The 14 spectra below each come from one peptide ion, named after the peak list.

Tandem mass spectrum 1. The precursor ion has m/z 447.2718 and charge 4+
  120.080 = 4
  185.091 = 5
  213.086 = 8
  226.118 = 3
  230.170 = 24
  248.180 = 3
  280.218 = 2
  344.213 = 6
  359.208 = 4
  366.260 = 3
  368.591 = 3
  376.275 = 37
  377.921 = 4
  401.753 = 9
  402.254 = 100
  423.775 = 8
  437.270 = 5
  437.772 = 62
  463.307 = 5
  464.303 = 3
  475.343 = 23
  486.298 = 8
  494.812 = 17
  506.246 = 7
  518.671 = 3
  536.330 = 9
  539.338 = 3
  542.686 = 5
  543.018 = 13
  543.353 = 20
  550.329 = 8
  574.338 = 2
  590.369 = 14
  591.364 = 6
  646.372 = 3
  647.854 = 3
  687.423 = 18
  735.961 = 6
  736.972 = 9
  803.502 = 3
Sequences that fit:
* (tmt)-K(tmt)TDAPQPDVK(tmt) (very strong)
Interpreted peaks: 376.275 is y1 +K(tmt), 475.343 is y2 +V, 590.369 is y3 +D, 687.423 is y4 +P, 344.213 is y4^2+, 803.502 is b3 +(tmt)-K(tmt)TD, 402.254 is b3^2+, 437.772 is b4^2+ +A, 486.298 is b5^2+ +P, 550.329 is b6^2+ +Q, 647.854 is b8-NH3^2+, 185.091 is internal PD-CO, 213.086 is internal PD, 226.118 is internal PQ, 230.170 is tag ion

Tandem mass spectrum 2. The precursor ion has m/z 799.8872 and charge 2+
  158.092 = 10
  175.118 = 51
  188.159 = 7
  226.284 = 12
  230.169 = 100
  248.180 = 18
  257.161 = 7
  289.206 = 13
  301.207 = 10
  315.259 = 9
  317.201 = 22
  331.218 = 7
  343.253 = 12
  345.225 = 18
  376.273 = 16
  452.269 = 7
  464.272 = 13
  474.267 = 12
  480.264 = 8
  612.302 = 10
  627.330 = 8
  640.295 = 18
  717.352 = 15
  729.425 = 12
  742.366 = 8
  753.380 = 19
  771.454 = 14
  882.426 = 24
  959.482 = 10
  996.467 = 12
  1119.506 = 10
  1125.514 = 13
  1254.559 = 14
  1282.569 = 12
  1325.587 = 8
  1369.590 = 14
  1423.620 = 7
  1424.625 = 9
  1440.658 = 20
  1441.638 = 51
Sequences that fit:
* (tmt)-SYC(cam)LENEEAVR (very strong)
Interpreted peaks: 175.118 is y1 +R, 345.225 is y3 +AV, 474.267 is y4 +E, 717.352 is y6 +NE, 959.482 is y8 +LE, 1119.506 is y9 +C(cam), 1282.569 is y10 +Y, 317.201 is b1 +(tmt)-S, 480.264 is b2 +Y, 640.295 is b3 +C(cam), 753.380 is b4 +L, 882.426 is b5 +E, 996.467 is b6 +N, 1125.514 is b7 +E, 1254.559 is b8 +E, 1325.587 is b9 +A, 158.092 is y1-NH3, 257.161 is y2-NH3, 289.206 is a1, 452.269 is a2, 612.302 is a3, 230.169 is tag ion

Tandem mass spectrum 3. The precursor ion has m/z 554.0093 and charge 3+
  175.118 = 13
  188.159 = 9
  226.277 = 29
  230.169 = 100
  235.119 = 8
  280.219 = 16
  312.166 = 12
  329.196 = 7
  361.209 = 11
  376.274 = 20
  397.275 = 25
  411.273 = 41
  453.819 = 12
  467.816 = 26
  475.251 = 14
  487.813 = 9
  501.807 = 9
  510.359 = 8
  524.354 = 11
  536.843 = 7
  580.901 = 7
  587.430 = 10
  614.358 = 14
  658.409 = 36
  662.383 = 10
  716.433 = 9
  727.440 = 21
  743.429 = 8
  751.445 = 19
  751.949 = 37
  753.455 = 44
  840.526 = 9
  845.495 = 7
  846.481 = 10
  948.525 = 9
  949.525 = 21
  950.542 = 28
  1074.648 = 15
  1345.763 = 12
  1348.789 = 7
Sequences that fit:
* (tmt)-MNIGK(tmt)PNAK(tmt) (strong)
Interpreted peaks: 376.274 is y1 +K(tmt), 658.409 is y4 +PNA, 536.843 is y6^2+ +GK(tmt), 361.209 is b1 +(tmt)-M, 475.251 is b2 +N, 501.807 is b5^2+ +IGK(tmt), 230.169 is tag ion

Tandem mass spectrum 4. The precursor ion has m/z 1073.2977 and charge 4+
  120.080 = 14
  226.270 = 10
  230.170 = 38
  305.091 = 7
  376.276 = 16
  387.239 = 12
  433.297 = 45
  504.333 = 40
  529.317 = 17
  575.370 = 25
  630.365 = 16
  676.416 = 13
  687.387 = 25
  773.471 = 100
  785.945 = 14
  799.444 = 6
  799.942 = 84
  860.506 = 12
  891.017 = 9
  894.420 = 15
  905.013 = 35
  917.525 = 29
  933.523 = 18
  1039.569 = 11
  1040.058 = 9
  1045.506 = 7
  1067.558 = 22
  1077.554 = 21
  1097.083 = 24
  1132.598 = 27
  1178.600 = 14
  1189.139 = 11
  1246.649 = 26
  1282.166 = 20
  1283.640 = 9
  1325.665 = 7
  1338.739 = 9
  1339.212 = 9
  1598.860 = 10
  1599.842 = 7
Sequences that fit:
* (tmt)-EGITGPPADSSK(tmt)PIGPDDAIDALSSDFTC(cam)GSPTAAGK(tmt) (very strong)
Interpreted peaks: 376.276 is y1 +K(tmt), 433.297 is y2 +G, 504.333 is y3 +A, 575.370 is y4 +A, 676.416 is y5 +T, 773.471 is y6 +P, 387.239 is y6^2+, 860.506 is y7 +S, 917.525 is y8 +G, 1077.554 is y9 +C(cam), 1178.600 is y10 +T, 1325.665 is y11 +F, 529.317 is b3 +(tmt)-EGI, 630.365 is b4 +T, 687.387 is b5 +G, 1067.558 is b9, 799.942 is b12^2+ +SSK(tmt), 905.013 is b14^2+ +PI, 933.523 is b15^2+ +G, 1039.569 is b17^2+ +PD, 1097.083 is b18^2+ +D, 1132.598 is b19^2+ +A, 1189.139 is b20^2+ +I, 1246.649 is b21^2+ +D, 1282.166 is b22^2+ +A, 305.091 is internal C(cam)GS, 120.080 is immonium F, 230.170 is tag ion

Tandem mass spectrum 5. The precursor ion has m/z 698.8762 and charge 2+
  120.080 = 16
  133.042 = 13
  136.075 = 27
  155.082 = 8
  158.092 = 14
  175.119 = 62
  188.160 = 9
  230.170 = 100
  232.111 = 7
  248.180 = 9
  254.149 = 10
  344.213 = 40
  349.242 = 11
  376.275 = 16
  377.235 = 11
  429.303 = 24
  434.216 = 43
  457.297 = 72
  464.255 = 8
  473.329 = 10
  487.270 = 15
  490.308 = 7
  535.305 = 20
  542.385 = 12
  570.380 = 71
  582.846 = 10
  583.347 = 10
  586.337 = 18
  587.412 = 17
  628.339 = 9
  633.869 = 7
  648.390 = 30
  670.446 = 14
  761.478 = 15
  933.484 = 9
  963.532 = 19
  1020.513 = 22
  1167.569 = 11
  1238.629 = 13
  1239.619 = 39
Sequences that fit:
* (tmt)-FSALLSDC(cam)VR (very strong)
Interpreted peaks: 175.119 is y1 +R, 434.216 is y3 +C(cam)V, 933.484 is y8, 1020.513 is y9 +S, 377.235 is b1 +(tmt)-F, 535.305 is b3 +SA, 648.390 is b4 +L, 761.478 is b5 +L, 963.532 is b7 +SD, 158.092 is y1-NH3, 349.242 is a1, 120.080 is immonium F, 133.042 is immonium C(cam), 230.170 is tag ion

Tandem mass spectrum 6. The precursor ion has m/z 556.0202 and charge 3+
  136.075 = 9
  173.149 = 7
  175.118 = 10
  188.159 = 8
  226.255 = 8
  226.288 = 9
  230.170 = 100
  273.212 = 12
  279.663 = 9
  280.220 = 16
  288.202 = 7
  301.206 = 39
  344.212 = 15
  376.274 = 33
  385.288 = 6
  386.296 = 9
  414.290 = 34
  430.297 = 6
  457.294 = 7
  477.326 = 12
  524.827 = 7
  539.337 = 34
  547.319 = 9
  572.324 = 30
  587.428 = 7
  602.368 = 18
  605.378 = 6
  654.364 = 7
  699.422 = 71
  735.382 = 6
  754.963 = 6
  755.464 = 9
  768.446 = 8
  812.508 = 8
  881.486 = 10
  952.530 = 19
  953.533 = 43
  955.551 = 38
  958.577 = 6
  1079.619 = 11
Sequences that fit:
* (tmt)-K(tmt)PLTYQTK(tmt) (strong)
Interpreted peaks: 376.274 is y1 +K(tmt), 477.326 is y2 +T, 605.378 is y3 +Q, 768.446 is y4 +Y, 1079.619 is y7 +PLT, 587.428 is b1 +(tmt)-K(tmt), 136.075 is immonium Y, 230.170 is tag ion

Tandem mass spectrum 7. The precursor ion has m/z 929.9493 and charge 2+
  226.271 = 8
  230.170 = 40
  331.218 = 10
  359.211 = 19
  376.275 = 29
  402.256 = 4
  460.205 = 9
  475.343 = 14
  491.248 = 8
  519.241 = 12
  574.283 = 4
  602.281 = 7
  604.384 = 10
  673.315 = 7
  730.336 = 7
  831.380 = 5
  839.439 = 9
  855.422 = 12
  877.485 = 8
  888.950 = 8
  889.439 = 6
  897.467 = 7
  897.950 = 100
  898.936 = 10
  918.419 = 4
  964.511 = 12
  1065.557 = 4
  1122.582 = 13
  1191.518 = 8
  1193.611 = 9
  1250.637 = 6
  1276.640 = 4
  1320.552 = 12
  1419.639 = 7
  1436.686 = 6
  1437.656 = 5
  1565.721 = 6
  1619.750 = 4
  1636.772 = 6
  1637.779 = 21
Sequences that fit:
* (tmt)-EC(cam)M(ox)AGTSGSEEVK(tmt) (very strong)
Interpreted peaks: 376.275 is y1 +K(tmt), 475.343 is y2 +V, 604.384 is y3 +E, 877.485 is y6 +GSE, 964.511 is y7 +S, 1065.557 is y8 +T, 1122.582 is y9 +G, 1193.611 is y10 +A, 359.211 is b1 +(tmt)-E, 519.241 is b2 +C(cam), 1436.686 is y12-CH4SO, 602.281 is b3-CH4SO, 673.315 is b4-CH4SO, 730.336 is b5-CH4SO, 831.380 is b6-CH4SO, 918.419 is b7-CH4SO, 1320.552 is b11-CH4SO, 331.218 is a1, 491.248 is a2, 897.950 is precursor-CH4SO^2+, 230.170 is tag ion

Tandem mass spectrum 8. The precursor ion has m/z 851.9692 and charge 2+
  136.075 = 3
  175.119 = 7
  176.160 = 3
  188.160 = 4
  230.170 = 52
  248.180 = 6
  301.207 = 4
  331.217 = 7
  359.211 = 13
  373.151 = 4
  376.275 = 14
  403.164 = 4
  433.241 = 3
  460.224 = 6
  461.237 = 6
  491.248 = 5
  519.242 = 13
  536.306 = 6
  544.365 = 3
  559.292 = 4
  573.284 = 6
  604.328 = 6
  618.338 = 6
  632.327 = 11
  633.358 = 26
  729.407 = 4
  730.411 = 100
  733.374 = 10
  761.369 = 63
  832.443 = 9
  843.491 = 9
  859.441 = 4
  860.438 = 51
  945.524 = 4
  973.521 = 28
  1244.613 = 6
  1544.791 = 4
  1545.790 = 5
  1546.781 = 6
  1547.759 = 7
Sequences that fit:
* (tmt)-EC(cam)LEVIPPC(cam)K(tmt) (very strong)
Interpreted peaks: 376.275 is y1 +K(tmt), 536.306 is y2 +C(cam), 633.358 is y3 +P, 730.411 is y4 +P, 843.491 is y5 +I, 359.211 is b1 +(tmt)-E, 519.242 is b2 +C(cam), 632.327 is b3 +L, 761.369 is b4 +E, 860.438 is b5 +V, 973.521 is b6 +I, 331.217 is a1, 491.248 is a2, 604.328 is a3, 733.374 is a4, 832.443 is a5, 945.524 is a6, 403.164 is internal C(cam)LE, 230.170 is tag ion

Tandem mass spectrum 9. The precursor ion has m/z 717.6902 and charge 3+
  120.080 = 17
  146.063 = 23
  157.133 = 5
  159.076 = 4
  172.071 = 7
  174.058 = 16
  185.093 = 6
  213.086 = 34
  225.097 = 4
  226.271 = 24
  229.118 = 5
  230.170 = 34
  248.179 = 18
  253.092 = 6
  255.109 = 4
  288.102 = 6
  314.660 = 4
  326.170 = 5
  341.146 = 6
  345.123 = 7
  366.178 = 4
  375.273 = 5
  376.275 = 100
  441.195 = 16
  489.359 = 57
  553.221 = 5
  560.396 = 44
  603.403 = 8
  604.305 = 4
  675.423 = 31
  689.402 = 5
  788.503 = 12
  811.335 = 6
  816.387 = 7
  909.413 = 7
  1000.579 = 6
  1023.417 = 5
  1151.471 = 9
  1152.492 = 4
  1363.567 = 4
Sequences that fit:
* (ac)-MNGTLDHPDQPDLDAIK(tmt) (very strong)
Interpreted peaks: 376.275 is y1 +K(tmt), 489.359 is y2 +I, 560.396 is y3 +A, 675.423 is y4 +D, 788.503 is y5 +L, 1000.579 is y7 +PD, 174.058 is b1 +(ac)-M, 288.102 is b2 +N, 345.123 is b3 +G, 811.335 is b7, 1023.417 is b9 +PD, 1151.471 is b10 +Q, 1363.567 is b12 +PD, 146.063 is a1, 159.076 is internal GT, 172.071 is internal NG, 185.093 is internal PD-CO, 213.086 is internal PD, 225.097 is internal DH-CO, 229.118 is internal LD, 253.092 is internal DH, 326.170 is internal PDL, 341.146 is internal PDQ, 366.178 is internal LDH, 441.195 is internal PDLD, 553.221 is internal PDQPD, 230.170 is tag ion

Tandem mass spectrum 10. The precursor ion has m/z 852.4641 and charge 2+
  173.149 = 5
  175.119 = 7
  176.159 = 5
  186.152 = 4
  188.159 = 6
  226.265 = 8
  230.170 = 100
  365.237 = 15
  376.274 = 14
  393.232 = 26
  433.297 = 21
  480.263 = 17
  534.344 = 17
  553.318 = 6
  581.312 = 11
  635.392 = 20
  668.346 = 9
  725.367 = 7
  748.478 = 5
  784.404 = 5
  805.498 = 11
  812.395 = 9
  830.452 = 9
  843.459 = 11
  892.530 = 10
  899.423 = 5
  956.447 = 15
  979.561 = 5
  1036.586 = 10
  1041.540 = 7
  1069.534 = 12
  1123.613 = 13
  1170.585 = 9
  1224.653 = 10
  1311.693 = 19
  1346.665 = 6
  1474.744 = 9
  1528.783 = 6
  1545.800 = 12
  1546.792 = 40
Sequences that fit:
* (tmt)-YSTSGSSGLTTGK(tmt) (very strong)
Interpreted peaks: 376.274 is y1 +K(tmt), 433.297 is y2 +G, 534.344 is y3 +T, 635.392 is y4 +T, 748.478 is y5 +L, 805.498 is y6 +G, 892.530 is y7 +S, 979.561 is y8 +S, 1036.586 is y9 +G, 1123.613 is y10 +S, 1224.653 is y11 +T, 1311.693 is y12 +S, 393.232 is b1 +(tmt)-Y, 480.263 is b2 +S, 581.312 is b3 +T, 668.346 is b4 +S, 725.367 is b5 +G, 812.395 is b6 +S, 899.423 is b7 +S, 956.447 is b8 +G, 1069.534 is b9 +L, 1170.585 is b10 +T, 365.237 is a1, 553.318 is a3, 784.404 is a6, 1041.540 is a9, 843.459 is precursor-H2O^2+, 230.170 is tag ion

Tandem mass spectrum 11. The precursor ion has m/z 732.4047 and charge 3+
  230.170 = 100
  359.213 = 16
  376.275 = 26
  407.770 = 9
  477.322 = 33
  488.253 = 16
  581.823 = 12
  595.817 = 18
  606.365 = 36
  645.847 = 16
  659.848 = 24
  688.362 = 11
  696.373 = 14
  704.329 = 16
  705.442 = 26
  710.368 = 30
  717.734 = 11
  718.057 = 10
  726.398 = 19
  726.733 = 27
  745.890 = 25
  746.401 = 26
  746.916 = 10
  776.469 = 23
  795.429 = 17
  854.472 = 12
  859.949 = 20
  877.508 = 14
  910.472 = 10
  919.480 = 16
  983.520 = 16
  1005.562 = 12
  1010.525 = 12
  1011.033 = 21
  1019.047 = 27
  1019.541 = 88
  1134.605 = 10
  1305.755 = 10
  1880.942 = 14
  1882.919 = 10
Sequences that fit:
* (tmt)-EESEK(tmt)EQTAVETK(tmt) (very strong)
Interpreted peaks: 376.275 is y1 +K(tmt), 477.322 is y2 +T, 606.365 is y3 +E, 705.442 is y4 +V, 776.469 is y5 +A, 877.508 is y6 +T, 1005.562 is y7 +Q, 1134.605 is y8 +E, 854.472 is y11^2+ +SEK(tmt), 359.213 is b1 +(tmt)-E, 488.253 is b2 +E, 704.329 is b4 +SE, 595.817 is b6^2+ +K(tmt)E, 659.848 is b7^2+ +Q, 710.368 is b8^2+ +T, 745.890 is b9^2+ +A, 795.429 is b10^2+ +V, 859.949 is b11^2+ +E, 910.472 is b12^2+ +T, 726.398 is precursor-H2O^3+, 726.733 is precursor-NH3^3+, 230.170 is tag ion

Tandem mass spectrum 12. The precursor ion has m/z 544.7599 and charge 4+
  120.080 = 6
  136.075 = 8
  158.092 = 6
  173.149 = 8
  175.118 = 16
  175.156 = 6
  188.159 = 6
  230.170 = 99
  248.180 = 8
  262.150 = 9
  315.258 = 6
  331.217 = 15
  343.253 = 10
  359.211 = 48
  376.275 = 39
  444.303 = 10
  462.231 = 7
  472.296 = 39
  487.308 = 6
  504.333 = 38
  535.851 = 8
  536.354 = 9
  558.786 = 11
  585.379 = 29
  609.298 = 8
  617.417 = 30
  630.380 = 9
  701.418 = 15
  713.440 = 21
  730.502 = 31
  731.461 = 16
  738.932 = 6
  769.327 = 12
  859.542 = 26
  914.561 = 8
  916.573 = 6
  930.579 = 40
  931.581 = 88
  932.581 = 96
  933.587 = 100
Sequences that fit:
* (tmt)-IWTAHYDPGHC(cam)FAESR (strong)
Interpreted peaks: 175.118 is y1 +R, 262.150 is y2 +S, 462.231 is y4 +AE, 609.298 is y5 +F, 769.327 is y6 +C(cam), 343.253 is b1 +(tmt)-I, 630.380 is b3 +WT, 701.418 is b4 +A, 558.786 is b7^2+ +HYD, 158.092 is y1-NH3, 315.258 is a1, 120.080 is immonium F, 136.075 is immonium Y, 230.170 is tag ion

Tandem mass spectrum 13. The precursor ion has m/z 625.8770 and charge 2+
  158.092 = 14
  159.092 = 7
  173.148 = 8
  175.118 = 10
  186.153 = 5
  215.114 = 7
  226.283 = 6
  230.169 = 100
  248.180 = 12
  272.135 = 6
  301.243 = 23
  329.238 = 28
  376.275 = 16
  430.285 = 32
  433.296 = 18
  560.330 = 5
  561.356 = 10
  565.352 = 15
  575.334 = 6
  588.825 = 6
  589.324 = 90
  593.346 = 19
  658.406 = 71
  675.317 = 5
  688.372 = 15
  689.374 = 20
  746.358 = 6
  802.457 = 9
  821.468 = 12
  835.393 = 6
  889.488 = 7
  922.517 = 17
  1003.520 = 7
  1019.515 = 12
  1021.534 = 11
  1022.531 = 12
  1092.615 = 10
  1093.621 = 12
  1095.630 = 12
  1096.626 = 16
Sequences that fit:
* (tmt)-VTYPGAGK(tmt) (very strong)
Interpreted peaks: 376.275 is y1 +K(tmt), 433.296 is y2 +G, 561.356 is y4 +GA, 658.406 is y5 +P, 821.468 is y6 +Y, 922.517 is y7 +T, 329.238 is b1 +(tmt)-V, 430.285 is b2 +T, 593.346 is b3 +Y, 575.334 is b3-H2O, 301.243 is a1, 565.352 is a3, 230.169 is tag ion

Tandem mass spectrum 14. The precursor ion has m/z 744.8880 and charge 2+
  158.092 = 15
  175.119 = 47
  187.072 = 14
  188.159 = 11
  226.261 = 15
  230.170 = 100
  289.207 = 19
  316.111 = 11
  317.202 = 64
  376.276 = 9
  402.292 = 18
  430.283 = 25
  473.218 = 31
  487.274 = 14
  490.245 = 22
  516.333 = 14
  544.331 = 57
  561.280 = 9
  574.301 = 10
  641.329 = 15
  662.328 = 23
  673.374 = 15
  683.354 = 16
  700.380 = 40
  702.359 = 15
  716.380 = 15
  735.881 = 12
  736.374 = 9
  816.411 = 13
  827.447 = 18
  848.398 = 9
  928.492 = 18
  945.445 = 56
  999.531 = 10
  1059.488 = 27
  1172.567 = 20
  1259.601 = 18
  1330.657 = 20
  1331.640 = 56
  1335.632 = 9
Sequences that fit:
* (tmt)-SINPGETAPSMR (very strong)
Interpreted peaks: 175.119 is y1 +R, 490.245 is y4 +PSM, 561.280 is y5 +A, 662.328 is y6 +T, 848.398 is y8 +GE, 945.445 is y9 +P, 1059.488 is y10 +N, 1172.567 is y11 +I, 317.202 is b1 +(tmt)-S, 430.283 is b2 +I, 544.331 is b3 +N, 827.447 is b6 +PGE, 928.492 is b7 +T, 999.531 is b8 +A, 158.092 is y1-NH3, 289.207 is a1, 402.292 is a2, 516.333 is a3, 735.881 is precursor-H2O^2+, 736.374 is precursor-NH3^2+, 187.072 is internal GE, 230.170 is tag ion

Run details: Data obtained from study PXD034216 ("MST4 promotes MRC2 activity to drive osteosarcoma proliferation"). The sample was sourced from Homo sapiens. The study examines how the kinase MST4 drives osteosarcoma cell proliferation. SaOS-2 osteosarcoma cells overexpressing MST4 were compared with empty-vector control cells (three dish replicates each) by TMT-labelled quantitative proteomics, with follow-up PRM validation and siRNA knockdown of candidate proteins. Experimental condition: strain: SaOS-2; material: osteosarcoma cells; tmt mix: MST4 overexpression and empty vector control, three replicates each. Enzyme: trypsin. Fragment spectra were generated by HCD and measured on Orbitrap Fusion.